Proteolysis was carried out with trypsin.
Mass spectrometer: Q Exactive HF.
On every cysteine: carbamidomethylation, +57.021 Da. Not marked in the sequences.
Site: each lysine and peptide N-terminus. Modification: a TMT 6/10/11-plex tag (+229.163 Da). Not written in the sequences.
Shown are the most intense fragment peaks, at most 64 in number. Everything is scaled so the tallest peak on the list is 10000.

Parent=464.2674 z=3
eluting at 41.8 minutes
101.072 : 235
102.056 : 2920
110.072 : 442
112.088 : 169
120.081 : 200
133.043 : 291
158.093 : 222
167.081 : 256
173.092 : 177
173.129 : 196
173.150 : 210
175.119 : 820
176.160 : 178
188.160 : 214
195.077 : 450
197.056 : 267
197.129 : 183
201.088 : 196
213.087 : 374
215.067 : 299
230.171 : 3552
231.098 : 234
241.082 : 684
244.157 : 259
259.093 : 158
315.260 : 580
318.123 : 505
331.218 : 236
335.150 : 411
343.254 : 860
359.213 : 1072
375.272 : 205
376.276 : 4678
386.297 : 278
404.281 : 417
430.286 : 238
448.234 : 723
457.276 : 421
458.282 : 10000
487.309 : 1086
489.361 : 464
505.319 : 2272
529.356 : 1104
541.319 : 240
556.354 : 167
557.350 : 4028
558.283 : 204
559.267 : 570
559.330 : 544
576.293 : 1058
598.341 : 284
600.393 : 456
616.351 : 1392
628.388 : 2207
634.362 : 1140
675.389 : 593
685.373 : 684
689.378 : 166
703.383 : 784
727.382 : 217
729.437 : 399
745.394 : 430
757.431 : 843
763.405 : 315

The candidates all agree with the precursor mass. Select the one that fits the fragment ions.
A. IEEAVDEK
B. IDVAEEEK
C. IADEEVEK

Result: B, IDVAEEEK. b and y ions matched in the spectrum: 3 for A, 9 for B and 3 for C.

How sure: 99%
Fragment matches: y1+ 376.276; y2+ 505.319; y3+ 634.362; y4+ 763.405; b1+ 343.254; b2+ 458.282; b3+ 557.350; b4+ 628.388; b5+ 757.431; y2-H2O+ 487.309; y2-H2O++ 244.157; y3-H2O+ 616.351; y4-H2O+ 745.394; a1+ 315.260; a2+ 430.286; a3+ 529.356; a4+ 600.393; a5+ 729.437; internal AE-CO 173.092; internal AE 201.088; internal EE-CO 231.098; internal EE-H2O 241.082; internal EE 259.093; imm(E) 102.056; cleaved tag 230.171